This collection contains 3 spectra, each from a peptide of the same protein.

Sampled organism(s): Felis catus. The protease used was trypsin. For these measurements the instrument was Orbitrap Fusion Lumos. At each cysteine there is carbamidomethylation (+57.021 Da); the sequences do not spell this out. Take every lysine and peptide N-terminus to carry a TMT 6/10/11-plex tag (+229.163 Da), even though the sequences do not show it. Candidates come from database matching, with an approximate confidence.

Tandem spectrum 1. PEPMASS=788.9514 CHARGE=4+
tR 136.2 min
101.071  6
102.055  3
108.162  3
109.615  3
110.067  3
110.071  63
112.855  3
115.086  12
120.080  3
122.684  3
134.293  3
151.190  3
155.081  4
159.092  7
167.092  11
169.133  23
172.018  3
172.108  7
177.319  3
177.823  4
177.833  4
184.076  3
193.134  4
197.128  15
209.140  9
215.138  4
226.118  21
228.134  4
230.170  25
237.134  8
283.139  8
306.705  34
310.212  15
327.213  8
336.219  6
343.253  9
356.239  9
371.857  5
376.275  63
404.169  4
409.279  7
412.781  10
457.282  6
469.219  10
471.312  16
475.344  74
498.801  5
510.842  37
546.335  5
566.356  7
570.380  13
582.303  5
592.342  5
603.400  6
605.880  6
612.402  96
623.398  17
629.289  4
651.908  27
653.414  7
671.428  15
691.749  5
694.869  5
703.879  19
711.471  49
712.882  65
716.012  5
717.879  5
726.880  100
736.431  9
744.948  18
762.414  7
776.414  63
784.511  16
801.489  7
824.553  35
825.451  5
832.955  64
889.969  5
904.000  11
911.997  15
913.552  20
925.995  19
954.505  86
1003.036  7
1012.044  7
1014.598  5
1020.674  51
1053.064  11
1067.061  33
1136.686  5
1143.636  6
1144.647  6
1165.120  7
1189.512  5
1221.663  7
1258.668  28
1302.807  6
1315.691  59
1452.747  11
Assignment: LQVTLETEDGHVLWGPQPVLVHVK, almost certain, 99%
Identified fragments:
  101.071 immonium Q
  102.055 immonium E
  110.071 immonium H
  155.081 internal-GP
  159.092 immonium W
  169.133 internal-PV-CO
  197.128 internal-PV
  209.140 internal-HV-CO
  215.138 internal-TL
  226.118 internal-PQ
  228.134 internal-QV
  230.170 intact tag
  237.134 internal-HV
  283.139 internal-GPQ
  306.705 y3²⁺
  310.212 internal-PVL
  343.253 b1
  356.239 y4²⁺
  376.275 y1
  409.279 internal-PVLV
  412.781 y5²⁺
  469.219 internal-WGPQ
  471.312 b2
  475.344 y2
  510.842 y7²⁺
  546.335 internal-PVLVH
  566.356 y8-NH3²⁺
  570.380 b3
  612.402 y3
  623.398 y9²⁺
  651.908 y10²⁺
  653.414 b4-H2O
  671.428 b4
  711.471 y4
  717.879 b11-H2O²⁺
  726.880 b11²⁺
  736.431 y11-NH3²⁺
  744.948 y11²⁺
  776.414 b12²⁺
  784.511 b5
  801.489 y12²⁺
  824.553 y5
  832.955 b13²⁺
  913.552 b6
  925.995 b14²⁺
  954.505 b15²⁺
  1003.036 b16²⁺
  1014.598 b7
  1020.674 y7
  1067.061 b17²⁺
  1143.636 b8
  1144.647 b8 isotope
  1165.120 b19²⁺
  1221.663 b20²⁺
  1258.668 b9
  1302.807 y10
  1315.691 b10
  1452.747 b11

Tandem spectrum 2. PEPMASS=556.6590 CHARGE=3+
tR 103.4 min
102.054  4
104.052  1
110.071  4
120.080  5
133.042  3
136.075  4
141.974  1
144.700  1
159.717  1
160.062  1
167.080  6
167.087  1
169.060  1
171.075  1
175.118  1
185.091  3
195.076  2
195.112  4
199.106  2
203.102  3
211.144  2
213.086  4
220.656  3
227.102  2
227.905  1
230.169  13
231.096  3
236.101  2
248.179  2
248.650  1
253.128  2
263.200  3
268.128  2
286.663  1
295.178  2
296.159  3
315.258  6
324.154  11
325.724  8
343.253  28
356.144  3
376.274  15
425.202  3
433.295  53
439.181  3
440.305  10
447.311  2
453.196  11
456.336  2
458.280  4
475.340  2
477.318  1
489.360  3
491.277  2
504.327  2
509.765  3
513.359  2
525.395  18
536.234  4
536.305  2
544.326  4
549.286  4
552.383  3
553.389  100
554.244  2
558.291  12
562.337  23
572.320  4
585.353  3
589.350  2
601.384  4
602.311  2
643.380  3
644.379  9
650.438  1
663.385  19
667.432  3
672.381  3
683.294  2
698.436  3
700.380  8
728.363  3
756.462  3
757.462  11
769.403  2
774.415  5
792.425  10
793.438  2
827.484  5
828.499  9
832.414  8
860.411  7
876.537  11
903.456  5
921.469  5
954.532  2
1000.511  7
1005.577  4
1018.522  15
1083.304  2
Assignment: LPLPPEETEGK, almost certain, 99%
Identified fragments:
  102.054 immonium E
  195.112 internal-PP
  199.106 internal-PE-CO
  203.102 internal-ET-CO
  211.144 internal-PL
  213.086 internal-ET-H2O
  227.102 internal-PE
  230.169 intact tag
  231.096 internal-ET
  315.258 a1
  324.154 internal-PPE
  343.253 b1
  356.144 internal-PEE
  376.274 y1
  433.295 y2
  440.305 b2
  453.196 internal-PPEE
  509.765 y7²⁺
  525.395 a3
  544.326 y3-H2O
  549.286 y8-H2O²⁺
  553.389 b3
  554.244 internal-PPEET
  558.291 y8²⁺
  562.337 y3
  650.438 b4
  663.385 y4
  774.415 y5-H2O
  792.425 y5
  876.537 b6
  903.456 y6-H2O
  921.469 y6
  1000.511 y7-H2O
  1005.577 b7
  1018.522 y7

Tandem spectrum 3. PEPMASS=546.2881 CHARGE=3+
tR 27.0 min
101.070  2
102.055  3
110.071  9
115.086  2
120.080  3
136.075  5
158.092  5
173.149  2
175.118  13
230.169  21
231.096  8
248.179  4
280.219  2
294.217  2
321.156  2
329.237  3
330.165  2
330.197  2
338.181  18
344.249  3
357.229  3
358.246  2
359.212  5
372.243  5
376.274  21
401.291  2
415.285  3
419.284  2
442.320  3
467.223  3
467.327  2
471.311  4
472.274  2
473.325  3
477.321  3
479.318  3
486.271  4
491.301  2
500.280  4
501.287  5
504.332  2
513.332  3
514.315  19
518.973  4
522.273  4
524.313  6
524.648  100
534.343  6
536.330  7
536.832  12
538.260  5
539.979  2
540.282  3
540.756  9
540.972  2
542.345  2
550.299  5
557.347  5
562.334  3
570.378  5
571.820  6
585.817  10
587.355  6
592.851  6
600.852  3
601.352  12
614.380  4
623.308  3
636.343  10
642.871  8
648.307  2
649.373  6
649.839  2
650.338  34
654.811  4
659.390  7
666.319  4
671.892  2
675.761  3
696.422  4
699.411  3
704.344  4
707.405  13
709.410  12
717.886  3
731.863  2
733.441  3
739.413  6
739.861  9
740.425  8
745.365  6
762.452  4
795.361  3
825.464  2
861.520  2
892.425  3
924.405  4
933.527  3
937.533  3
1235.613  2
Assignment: VLDREEQAEYR, almost certain, 99%
Identified fragments:
  101.070 immonium Q
  102.055 immonium E
  136.075 immonium Y
  158.092 y1-NH3
  175.118 y1
  230.169 intact tag
  321.156 y2-NH3
  329.237 b1
  338.181 y2
  357.229 b4²⁺
  442.320 b2
  467.223 y3
  486.271 b6²⁺
  538.260 y4
  540.282 precursor-H2O³⁺
  540.756 y8²⁺
  550.299 b7²⁺
  557.347 b3
  585.817 b8²⁺
  648.307 y5-H2O
  650.338 b9²⁺
  654.811 y10²⁺
  666.319 y5
  696.422 b4-NH3
  731.863 b10²⁺
  795.361 y6
  825.464 b5-NH3
  924.405 y7

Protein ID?
Cadherin domain-containing protein (CDH16, A0ABI7W4K3).

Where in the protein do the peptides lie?
LPLPPEETEGK (44-54), VLDREEQAEYR (83-93), LQVTLETEDGHVLWGPQPVLVHVK (94-117).

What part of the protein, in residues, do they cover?
The coverage comes to 46 of 829 residues, or 6%.